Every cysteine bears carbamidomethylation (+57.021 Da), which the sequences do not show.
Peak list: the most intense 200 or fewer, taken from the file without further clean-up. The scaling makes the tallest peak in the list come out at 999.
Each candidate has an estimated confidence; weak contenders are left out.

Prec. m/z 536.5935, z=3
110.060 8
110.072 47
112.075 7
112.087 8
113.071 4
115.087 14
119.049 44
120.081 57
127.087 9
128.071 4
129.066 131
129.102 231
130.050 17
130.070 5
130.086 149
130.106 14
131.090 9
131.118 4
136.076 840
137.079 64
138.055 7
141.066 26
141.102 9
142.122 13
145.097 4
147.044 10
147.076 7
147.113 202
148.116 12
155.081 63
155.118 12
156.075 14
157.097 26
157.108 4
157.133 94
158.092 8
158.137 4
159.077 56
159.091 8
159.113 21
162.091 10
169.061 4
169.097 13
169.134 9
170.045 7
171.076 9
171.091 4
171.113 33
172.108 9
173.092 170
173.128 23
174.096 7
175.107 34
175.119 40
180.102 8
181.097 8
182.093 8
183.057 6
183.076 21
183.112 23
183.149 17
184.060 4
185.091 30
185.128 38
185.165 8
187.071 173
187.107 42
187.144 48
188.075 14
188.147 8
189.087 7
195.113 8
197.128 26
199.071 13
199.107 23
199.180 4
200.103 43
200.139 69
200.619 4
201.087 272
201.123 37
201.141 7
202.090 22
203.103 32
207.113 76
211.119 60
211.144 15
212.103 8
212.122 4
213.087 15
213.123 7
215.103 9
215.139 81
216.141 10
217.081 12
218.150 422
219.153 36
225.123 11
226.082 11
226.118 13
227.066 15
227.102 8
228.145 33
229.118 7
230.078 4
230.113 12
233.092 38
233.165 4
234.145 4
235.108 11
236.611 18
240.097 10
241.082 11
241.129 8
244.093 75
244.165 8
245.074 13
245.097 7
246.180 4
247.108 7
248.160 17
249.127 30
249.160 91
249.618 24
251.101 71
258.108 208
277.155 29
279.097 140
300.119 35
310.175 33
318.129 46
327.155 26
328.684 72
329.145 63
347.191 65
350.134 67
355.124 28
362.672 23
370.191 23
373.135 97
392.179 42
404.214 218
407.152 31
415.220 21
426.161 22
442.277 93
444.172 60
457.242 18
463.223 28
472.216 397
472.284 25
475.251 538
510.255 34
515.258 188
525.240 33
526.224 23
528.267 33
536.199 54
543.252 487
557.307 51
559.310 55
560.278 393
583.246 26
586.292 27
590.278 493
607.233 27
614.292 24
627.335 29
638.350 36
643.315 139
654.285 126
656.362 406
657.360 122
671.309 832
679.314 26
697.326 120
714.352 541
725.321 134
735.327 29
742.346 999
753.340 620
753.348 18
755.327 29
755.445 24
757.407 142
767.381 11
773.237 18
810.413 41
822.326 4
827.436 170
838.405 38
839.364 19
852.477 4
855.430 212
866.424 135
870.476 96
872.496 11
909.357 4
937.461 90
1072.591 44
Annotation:
147.113	y1 +K
218.150	y2 +A
347.191	y3 +E
404.214	y4 +G
475.251	y5 +A
590.278	y6 +D
753.340	y7 +Y
866.424	y8 +L
937.461	y9 +A
228.145	b2 +AR
472.216	b4 +ED
236.611	b4++
543.252	b5 +A
671.309	b6 +Q
742.346	b7 +A
855.430	b8 +L
129.102	y1-H2O
130.086	y1-NH3
200.139	y2-H2O
201.123	y2-NH3
457.242	y5-H2O
735.327	y7-H2O
211.119	b2-NH3
525.240	b5-H2O
526.224	b5-NH3
654.285	b6-NH3
327.155	b6-H2O++
725.321	b7-NH3
362.672	b7-H2O++
838.405	b8-NH3
515.258	a5
643.315	a6
714.352	a7
827.436	a8
129.066	AG internal
157.133	AL-CO internal
159.077	DA-CO internal
172.108	AQ-CO internal
173.092	EA-CO internal
183.076	EA-H2O internal
185.128	AL internal
187.071	DA internal
200.103	AQ internal
201.087	EA internal
217.081	ED-CO internal
227.066	ED-H2O internal
240.097	AGE-H2O internal
244.093	DAG internal
245.074	ED internal
249.160	LY-CO internal
251.101	YD-CO internal
258.108	AGE internal
277.155	LY internal
279.097	YD internal
329.145	AGEA internal
350.134	YDA internal
373.135	DAGE internal
392.179	LYD internal
444.172	EDAQ internal
112.087	imm R-NH3
136.076	imm Y
130.070	AG internal M+1
131.090	y1-NH3 M+1
137.079	imm Y M+1
148.116	y1 M+1
158.137	AL-CO internal M+1
174.096	EA-CO internal M+1
188.075	DA internal M+1
202.090	EA internal M+1
212.122	b2-NH3 M+1
219.153	y2 M+1
245.097	DAG internal M+1
Proposed peptide: AREDAQALYDAGEAK - almost certain
Modified residues: none; Formula: C67H106N20O26; Theoretical neutral mass: 1606.7587 Da; Share of listed intensity explained: 74%; Cleavages seen: 12 of 14; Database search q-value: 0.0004; Residues the ladder does not order: A1-R2, E3-D4

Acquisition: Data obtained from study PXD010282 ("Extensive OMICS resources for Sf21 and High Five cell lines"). Organisms in this study: Spodoptera frugiperda and Trichoplusia ni. Experimental condition: strain: Sf21; material: cells; extract: tryptic peptides, high pH reversed-phase prefractionated; method: MaxQuant Andromeda peak list, HCD FTMS. Proteins were proteolysed with trypsin. The software merged each recognised isotope cluster into one peak at charge 1.